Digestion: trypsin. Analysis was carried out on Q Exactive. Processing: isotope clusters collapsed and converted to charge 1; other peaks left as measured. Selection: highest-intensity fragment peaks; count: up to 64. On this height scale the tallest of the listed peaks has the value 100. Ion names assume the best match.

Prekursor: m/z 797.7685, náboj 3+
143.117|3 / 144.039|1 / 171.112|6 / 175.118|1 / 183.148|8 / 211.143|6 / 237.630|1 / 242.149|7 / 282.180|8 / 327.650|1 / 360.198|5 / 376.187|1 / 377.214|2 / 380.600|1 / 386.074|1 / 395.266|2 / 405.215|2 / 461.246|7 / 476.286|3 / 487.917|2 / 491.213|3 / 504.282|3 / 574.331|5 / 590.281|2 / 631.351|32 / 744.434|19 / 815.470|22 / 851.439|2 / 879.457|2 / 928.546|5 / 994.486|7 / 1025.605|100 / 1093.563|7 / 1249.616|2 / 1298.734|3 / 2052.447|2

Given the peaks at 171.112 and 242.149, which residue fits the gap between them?
For a gap of 71.037, the match is alanine (A), with residue mass 71.037.

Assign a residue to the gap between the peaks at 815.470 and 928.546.
The separation is 113.076, consistent with leucine or isoleucine (L/I) at residue mass 113.084.

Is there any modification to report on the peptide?
Modifications to report: none.

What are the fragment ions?
- y1, 175.118
- y3, 360.198
- y4, 461.246
- y5, 574.331
- y6, 631.351
- y7, 744.434
- y8, 815.470
- y9, 928.546
- y10, 1025.605
- y13, 1298.734
- b2, 171.112
- b3, 242.149
- b4, 405.215
- b5, 504.282
- b8, 879.457
- b9, 994.486
- b10, 1093.563
- b12-H2O, 1249.616
- a2, 143.117
- a4, 377.214
- a5, 476.286
- PL-CO internal, 183.148
- PL internal, 211.143
- PLA internal, 282.180
- VEF internal, 376.187
- PLAI internal, 395.266
- EFVD internal, 491.213

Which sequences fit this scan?
1) GIAYVEFVDVSSVPLAIGLTGQR - 99%

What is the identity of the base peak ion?
The peak at m/z 1025.605 is the ion y10, which here means the last 10 residues (PLAIGLTGQR), charge 1+.

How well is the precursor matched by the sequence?
Calc. m/z 797.7688, error -0.4 ppm.

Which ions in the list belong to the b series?
b2, b3, b4, b5, b8, b9 and b10.

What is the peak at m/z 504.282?
The ion at m/z 504.282 is b5, corresponding to the first 5 residues (GIAYV), charge 1+.